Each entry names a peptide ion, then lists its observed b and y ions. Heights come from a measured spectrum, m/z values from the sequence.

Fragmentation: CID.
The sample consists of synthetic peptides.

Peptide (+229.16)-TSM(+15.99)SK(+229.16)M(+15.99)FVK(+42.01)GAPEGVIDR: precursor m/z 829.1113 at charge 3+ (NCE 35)
505.291(10) [b5 2+] 559.320(60) [y5]
652.317(20) [b4] 688.362(10) [y6]
701.877(40) [b8 2+] 785.415(90) [y7]
786.930(999) [b9 2+] 815.441(20) [b10 2+]
850.959(70) [b11 2+] 856.452(20) [y8]
913.474(70) [y9] 961.024(20) [y15 2+]
964.007(40) [b13 2+] 1009.575(10) [b5]
1042.052(10) [b15 2+] 1083.579(50) [y10]
1098.594(10) [b16 2+] 1156.611(100) [b6]
1182.648(20) [y11]

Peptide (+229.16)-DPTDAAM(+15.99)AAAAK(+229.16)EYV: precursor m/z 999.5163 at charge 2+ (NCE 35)
345.197(290) [b1] 410.192(10) [y3]
543.298(30) [b3] 599.821(20) [y9 2+]
658.325(999) [b4] 670.858(40) [y11 2+]
728.371(80) [y12 2+] 729.362(100) [b5]
767.450(150) [y4] 794.924(180) [b12 2+]
800.399(130) [b6] 827.421(440) [y14 2+]
838.487(160) [y5] 859.445(150) [b13 2+]
909.524(300) [y6] 940.977(330) [b14 2+]
947.434(70) [b7] 980.561(140) [y7]
1018.471(40) [b8] 1051.599(100) [y8]
1089.508(80) [b9] 1160.546(60) [b10]
1198.634(40) [y9] 1231.583(40) [b11]
1269.671(80) [y10] 1340.708(430) [y11]
1455.735(20) [y12] 1653.836(220) [y14]

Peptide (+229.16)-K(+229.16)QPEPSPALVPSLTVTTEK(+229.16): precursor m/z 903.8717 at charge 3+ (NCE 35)
376.276(30) [y1] 471.295(60) [b4 2+]
505.318(30) [y2] 563.337(60) [b6 2+]
587.428(10) [b1] 602.853(80) [y9 2+]
606.366(40) [y3] 647.382(140) [b8 2+]
703.924(330) [b9 2+] 707.414(140) [y4]
715.487(20) [b2] 744.448(10) [y12 2+]
753.458(999) [b10 2+] 792.974(10) [y13 2+]
801.985(10) [b11 2+] 806.482(40) [y5]
845.501(20) [b12 2+] 885.017(30) [y15 2+]
941.582(30) [b4] 952.567(40) [b14 2+]
1002.101(30) [b15 2+] 1052.625(20) [b16 2+]
1103.148(10) [b17 2+] 1107.646(20) [y8]
1125.667(20) [b6] 1167.670(10) [b18 2+]
1204.699(450) [y9] 1303.767(30) [y10]
1505.909(90) [b10]

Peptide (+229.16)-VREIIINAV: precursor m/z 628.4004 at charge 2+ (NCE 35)
189.123(10) [y2] 303.166(20) [y3]
329.239(20) [b1] 364.237(50) [b4 2+]
416.250(20) [y4] 420.779(130) [b5 2+]
477.321(240) [b6 2+] 485.340(40) [b2]
529.334(60) [y5] 534.342(999) [b7 2+]
569.861(969) [b8 2+] 614.382(90) [b3]
727.466(50) [b4] 840.550(170) [b5]
927.562(20) [y8] 953.635(260) [b6]
1067.677(100) [b7] 1138.715(30) [b8]

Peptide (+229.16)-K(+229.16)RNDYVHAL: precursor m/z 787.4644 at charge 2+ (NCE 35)
340.198(120) [y3] 439.266(20) [y4]
486.803(500) [b4 2+] 568.335(150) [b5 2+]
587.428(40) [b1] 602.330(240) [y5]
617.869(240) [b6 2+] 686.398(809) [b7 2+]
717.357(30) [y6] 721.917(999) [b8 2+]
743.529(140) [b2] 831.400(20) [y7]
857.572(40) [b3] 972.599(649) [b4]
987.501(20) [y8] 1135.662(50) [b5]
1234.731(180) [b6]

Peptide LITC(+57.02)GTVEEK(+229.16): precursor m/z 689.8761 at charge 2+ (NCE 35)
227.175(20) [b2] 328.223(50) [b3]
376.276(320) [y1] 446.253(10) [y6 2+]
488.254(70) [b4] 505.318(280) [y2]
526.268(200) [y7 2+] 545.275(50) [b5]
576.792(999) [y8 2+] 633.334(90) [y9 2+]
634.361(709) [y3] 646.323(140) [b6]
733.429(260) [y4] 745.391(160) [b7]
834.477(160) [y5] 874.434(140) [b8]
891.498(240) [y6] 1003.477(90) [b9]
1051.529(110) [y7] 1152.577(110) [y8]

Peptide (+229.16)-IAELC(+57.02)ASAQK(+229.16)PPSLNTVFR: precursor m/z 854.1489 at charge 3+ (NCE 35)
322.187(10) [y2] 343.254(70) [b1]
414.291(50) [b2] 515.788(60) [y9 2+]
522.303(20) [y4] 543.334(130) [b3]
636.346(20) [y5] 656.418(90) [b4]
694.417(110) [y10 2+] 749.430(50) [y6]
758.446(90) [y11 2+] 765.939(999) [b10 2+]
793.964(60) [y12 2+] 814.466(120) [b11 2+]
816.449(70) [b5] 836.462(230) [y7]
837.480(90) [y13 2+] 872.999(50) [y14 2+]
887.486(50) [b6] 906.508(30) [b13 2+]
933.515(90) [y8] 953.014(70) [y15 2+]
963.050(20) [b14 2+] 974.518(70) [b7]
1009.556(160) [y16 2+] 1020.072(40) [b15 2+]
1030.568(839) [y9] 1045.555(40) [b8]
1070.595(30) [b16 2+] 1074.078(90) [y17 2+]
1109.596(320) [y18 2+] 1120.130(20) [b17 2+]
1173.614(90) [b9] 1193.664(110) [b18 2+]
1387.826(40) [y10] 1515.885(10) [y11]
1530.871(30) [b10]

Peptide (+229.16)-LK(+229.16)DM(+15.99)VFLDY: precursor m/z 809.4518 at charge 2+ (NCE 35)
297.108(10) [y2] 343.254(10) [b1]
481.791(40) [b4 2+] 531.325(80) [b5 2+]
557.261(20) [y4] 604.859(260) [b6 2+]
638.328(10) [y8 2+] 661.401(410) [b7 2+]
700.512(30) [b2] 718.915(999) [b8 2+]
815.539(140) [b3] 962.575(10) [b4]
1061.643(30) [b5] 1208.711(20) [b6]
1275.649(10) [y8]

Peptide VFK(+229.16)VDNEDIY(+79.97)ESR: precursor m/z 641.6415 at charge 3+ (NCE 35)
247.144(90) [b2] 262.151(250) [y2]
302.705(140) [b3 2+] 352.239(40) [b4 2+]
374.157(120) [y5 2+] 391.194(130) [y3]
409.752(260) [b5 2+] 431.671(130) [y6 2+]
466.774(140) [b6 2+] 496.192(90) [y7 2+]
531.295(529) [b7 2+] 553.214(330) [y8 2+]
588.809(320) [b8 2+] 604.402(549) [b3]
610.727(779) [y9 2+] 634.223(999) [y4]
645.351(20) [b9 2+] 660.261(110) [y10 2+]
703.470(260) [b4] 747.307(430) [y5]
766.865(90) [b10 2+] 818.497(280) [b5]
831.387(240) [b11 2+] 838.890(260) [y11 2+]
862.334(749) [y6] 874.903(60) [b12 2+]
912.424(60) [y12 2+] 932.540(40) [b6]
991.377(130) [y7] 1061.583(10) [b7]
1105.420(210) [y8] 1176.610(60) [b8]
1220.447(140) [y9]

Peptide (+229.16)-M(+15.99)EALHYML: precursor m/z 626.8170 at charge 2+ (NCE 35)
414.218(689) [b5 2+] 426.206(30) [y3]
495.749(999) [b6 2+] 506.248(20) [b2]
561.270(320) [b7 2+] 563.265(50) [y4]
577.285(40) [b3] 690.369(190) [b4]
827.428(160) [b5] 990.492(10) [b6]

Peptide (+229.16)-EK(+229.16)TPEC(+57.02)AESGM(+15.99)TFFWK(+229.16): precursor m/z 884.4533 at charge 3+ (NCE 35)
376.276(444) [y1] 409.263(111) [b3 2+]
522.310(222) [b5 2+] 562.355(666) [y2]
602.326(111) [b6 2+] 637.844(222) [b7 2+]
702.366(999) [b8 2+] 709.423(666) [y3]
745.882(555) [b9 2+] 774.392(444) [b10 2+]
817.518(222) [b3] 847.910(333) [b11 2+]
856.492(999) [y4] 898.434(333) [b12 2+]
917.921(111) [y13 2+] 957.540(555) [y5]
971.968(444) [b13 2+] 1045.502(555) [b14 2+]
1138.542(222) [b15 2+] 1248.628(444) [y8]
1403.724(111) [b8]